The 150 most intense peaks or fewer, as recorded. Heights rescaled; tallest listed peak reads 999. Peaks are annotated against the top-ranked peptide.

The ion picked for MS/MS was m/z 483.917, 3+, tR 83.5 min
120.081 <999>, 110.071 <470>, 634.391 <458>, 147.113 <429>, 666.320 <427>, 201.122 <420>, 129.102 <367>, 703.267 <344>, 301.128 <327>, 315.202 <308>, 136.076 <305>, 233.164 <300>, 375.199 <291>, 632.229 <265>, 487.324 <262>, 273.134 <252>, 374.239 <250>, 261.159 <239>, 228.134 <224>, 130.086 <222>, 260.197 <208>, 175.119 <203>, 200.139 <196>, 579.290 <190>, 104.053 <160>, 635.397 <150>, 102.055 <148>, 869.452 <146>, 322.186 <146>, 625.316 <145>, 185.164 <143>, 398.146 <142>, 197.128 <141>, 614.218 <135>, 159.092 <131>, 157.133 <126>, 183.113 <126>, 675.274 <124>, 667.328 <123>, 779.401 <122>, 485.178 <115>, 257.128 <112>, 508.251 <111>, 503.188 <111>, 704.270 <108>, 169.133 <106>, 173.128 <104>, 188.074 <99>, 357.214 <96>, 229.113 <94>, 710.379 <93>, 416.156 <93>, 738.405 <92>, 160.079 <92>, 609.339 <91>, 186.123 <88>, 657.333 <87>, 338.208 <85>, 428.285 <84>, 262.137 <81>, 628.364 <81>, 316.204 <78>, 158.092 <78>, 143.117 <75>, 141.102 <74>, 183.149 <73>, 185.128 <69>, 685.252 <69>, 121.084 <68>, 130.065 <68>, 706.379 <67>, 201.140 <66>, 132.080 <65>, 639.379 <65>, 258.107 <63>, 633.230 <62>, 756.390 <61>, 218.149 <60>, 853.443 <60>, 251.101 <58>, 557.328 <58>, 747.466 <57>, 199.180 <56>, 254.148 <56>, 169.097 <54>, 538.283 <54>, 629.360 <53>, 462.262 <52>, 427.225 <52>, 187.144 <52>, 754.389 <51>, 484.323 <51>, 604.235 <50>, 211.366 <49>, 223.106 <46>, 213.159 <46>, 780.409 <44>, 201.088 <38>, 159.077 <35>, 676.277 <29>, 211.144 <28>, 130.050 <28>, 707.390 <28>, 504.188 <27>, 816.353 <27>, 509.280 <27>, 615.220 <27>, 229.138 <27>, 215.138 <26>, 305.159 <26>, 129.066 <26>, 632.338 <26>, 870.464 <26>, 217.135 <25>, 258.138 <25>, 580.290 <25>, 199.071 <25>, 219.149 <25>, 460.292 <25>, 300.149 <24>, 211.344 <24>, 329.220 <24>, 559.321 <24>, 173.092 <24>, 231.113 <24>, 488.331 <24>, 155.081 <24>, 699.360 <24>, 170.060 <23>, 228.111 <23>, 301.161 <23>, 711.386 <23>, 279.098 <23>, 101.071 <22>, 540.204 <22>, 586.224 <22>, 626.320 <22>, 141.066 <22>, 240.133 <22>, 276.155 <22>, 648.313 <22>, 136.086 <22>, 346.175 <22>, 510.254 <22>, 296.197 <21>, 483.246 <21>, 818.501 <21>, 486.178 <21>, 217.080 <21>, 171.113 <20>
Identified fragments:
- y1, 147.113
- y2, 260.197
- y3, 374.239
- y4++, 261.159
- y5, 634.391
- b2, 301.128
- b3, 416.156
- b4, 503.188
- b5, 632.229
- b6, 703.267
- b7, 816.353
- y1-H2O, 129.102
- y1-NH3, 130.086
- y3-NH3, 357.214
- y9-NH3++, 509.280
- b3-H2O, 398.146
- b5-H2O, 614.218
- b6-H2O, 685.252
- a2, 273.134
- a5, 604.235
- a6, 675.274
- int. LFN, 375.199
- Imm-E, 102.055
- Imm-H, 110.071
- Imm-F, 120.081
- Imm-Y, 136.076
- Imm-F M+1, 121.084
- b4 M+1, 504.188
- b5-H2O M+1, 615.220
- b5 M+1, 633.230
- y5 M+1, 635.397
- a6 M+1, 676.277
- b6 M+1, 704.270
Assignment: HYDSEAILFNIK [almost certain, 99%]
Modifications: none
Elemental formula: C67H100N16O20
Specificity: one end was not made by the enzyme
Residues whose order the peaks leave open: H1-Y2

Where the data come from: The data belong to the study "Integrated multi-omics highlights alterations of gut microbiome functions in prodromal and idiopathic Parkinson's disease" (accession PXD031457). Recorded for this sample: organism: human gut metagenome; material: feces. Enzyme: trypsin. MS/MS acquired on Q Exactive HF.